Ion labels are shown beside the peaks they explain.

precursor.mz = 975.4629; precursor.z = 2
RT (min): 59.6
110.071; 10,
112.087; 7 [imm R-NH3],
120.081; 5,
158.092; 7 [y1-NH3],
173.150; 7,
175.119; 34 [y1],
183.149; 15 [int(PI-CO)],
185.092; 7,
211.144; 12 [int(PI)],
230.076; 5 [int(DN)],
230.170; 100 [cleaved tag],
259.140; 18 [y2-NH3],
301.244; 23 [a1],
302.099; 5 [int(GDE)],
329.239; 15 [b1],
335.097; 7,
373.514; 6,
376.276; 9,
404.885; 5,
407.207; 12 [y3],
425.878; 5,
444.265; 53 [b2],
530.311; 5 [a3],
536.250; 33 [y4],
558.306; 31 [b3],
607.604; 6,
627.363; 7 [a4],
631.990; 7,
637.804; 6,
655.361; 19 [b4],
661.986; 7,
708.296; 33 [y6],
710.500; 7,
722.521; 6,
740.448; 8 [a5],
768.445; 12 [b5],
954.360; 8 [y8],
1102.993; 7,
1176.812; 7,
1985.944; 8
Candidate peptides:
* (tmt)-VDNPIVEMDGDEMTR (prob. 0.99)
Formula: C77[13C]4H133N20[15N]O30S2
Calculated monoisotopic mass: 1948.9073 Da
Mass error: +2.0 ppm
Intensity explained: 79%
Cleavages seen: 10 of 14

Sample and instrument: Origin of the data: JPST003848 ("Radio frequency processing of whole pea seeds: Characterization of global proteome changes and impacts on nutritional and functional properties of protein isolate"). The sample comes from Lathyrus oleraceus subsp. oleraceus. Experimental condition: material: seed protein isolate. The peptides result from digestion with trypsin. Acquisition: HCD on Q Exactive.